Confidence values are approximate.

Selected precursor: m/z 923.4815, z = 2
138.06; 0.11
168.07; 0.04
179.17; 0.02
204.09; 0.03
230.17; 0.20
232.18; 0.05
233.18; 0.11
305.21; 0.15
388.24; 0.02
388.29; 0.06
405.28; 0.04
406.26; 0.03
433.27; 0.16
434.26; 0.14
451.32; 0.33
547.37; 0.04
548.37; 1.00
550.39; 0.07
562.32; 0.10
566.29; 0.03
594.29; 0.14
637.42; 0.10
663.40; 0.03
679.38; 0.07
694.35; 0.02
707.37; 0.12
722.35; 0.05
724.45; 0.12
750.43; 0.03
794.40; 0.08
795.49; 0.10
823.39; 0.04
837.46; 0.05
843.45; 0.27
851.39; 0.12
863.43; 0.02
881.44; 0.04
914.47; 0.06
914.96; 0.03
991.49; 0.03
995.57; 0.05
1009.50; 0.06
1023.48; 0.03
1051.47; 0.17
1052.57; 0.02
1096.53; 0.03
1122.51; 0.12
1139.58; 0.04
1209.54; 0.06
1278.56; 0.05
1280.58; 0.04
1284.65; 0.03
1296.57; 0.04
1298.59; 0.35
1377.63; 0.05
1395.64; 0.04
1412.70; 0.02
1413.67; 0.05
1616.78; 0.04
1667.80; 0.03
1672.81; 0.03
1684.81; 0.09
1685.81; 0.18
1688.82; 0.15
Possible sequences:
* (tmtpro)-EC(cam)ISSQSSDPK(tmtpro)	firm, 99%
Elemental formula: C64[13C]14H130N16[15N]4O28S
Calculated monoisotopic mass: 1844.9435 Da
Backbone bonds with an ion: 10 of 10
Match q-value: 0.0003
From protein: Transcription factor IIIB 90 kDa subunit (BRF1, Q92994)
Species: Homo sapiens
Observed mass: 1844.948 Da
Peak assignments: 305.21 [intact tag] | 406.26 [a1] | 434.26 [b1] | 451.32 [y1] | 548.37 [y2] | 566.29 [a2] | 594.29 [b2] | 663.40 [y3] | 679.38 [a3] | 707.37 [b3] | 750.43 [y4] | 794.40 [b4] | 837.46 [y5] | 863.43 [b5-H2O] | 881.44 [b5] | 914.47 [p-H2O++] | 914.96 [p-NH3++] | 991.49 [b6-H2O] | 1009.50 [b6] | 1096.53 [b7] | 1139.58 [y8] | 1280.58 [b9-H2O] | 1298.59 [b9] | 1377.63 [b10-H2O] | 1395.64 [b10] | 1412.70 [y10]

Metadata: Experimental condition: organism: Homo sapiens; influenza A virus; strain: A549; material: cells; fraction: F14. The protein sample was treated with trypsin for digestion. Dissociation method: HCD.